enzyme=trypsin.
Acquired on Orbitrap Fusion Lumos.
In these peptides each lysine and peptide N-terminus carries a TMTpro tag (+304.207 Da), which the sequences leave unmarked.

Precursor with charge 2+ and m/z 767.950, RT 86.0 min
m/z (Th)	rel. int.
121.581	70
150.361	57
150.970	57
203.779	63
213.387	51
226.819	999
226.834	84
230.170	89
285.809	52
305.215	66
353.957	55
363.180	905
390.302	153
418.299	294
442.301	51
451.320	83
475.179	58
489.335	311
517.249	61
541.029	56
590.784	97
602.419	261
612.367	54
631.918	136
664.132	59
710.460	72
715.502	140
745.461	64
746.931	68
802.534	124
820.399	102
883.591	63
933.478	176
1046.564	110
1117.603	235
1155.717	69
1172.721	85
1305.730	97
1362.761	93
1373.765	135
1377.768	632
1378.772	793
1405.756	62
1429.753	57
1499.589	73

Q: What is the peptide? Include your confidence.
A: LAIISVVGDGMR - 0.99

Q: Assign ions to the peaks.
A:
305.215,tag ion
363.180,y3
390.302,a1
418.299,b1
489.335,b2
602.419,b3
715.502,b4
802.534,b5
820.399,y8
883.591,b6-H2O
933.478,y9
1046.564,y10
1117.603,y11
1172.721,b9

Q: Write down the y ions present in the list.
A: y3, y8, y9, y10 and y11.